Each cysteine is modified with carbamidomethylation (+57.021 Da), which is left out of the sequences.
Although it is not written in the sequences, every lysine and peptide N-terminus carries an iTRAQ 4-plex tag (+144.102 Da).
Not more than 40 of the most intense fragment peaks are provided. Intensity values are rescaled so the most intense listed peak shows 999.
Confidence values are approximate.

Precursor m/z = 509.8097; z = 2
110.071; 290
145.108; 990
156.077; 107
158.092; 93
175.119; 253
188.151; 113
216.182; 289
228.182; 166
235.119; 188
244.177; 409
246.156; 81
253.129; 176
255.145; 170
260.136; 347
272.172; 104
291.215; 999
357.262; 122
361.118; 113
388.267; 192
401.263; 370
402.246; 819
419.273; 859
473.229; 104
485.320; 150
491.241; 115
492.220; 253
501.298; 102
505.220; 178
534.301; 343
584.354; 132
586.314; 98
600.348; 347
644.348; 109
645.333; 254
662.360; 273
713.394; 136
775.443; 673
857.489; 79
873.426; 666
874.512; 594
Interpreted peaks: [(145.108, "tag ion"), (260.136, "b1"), (291.215, "y1"), (402.246, "a3"), (501.298, "precursor-NH3++")]
ID: DAVQAVK (prob. 45%)
Precursor neutral mass: 1017.605 Da

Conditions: The material is from Mus musculus. The protease used was trypsin. Which instrument? Q Exactive.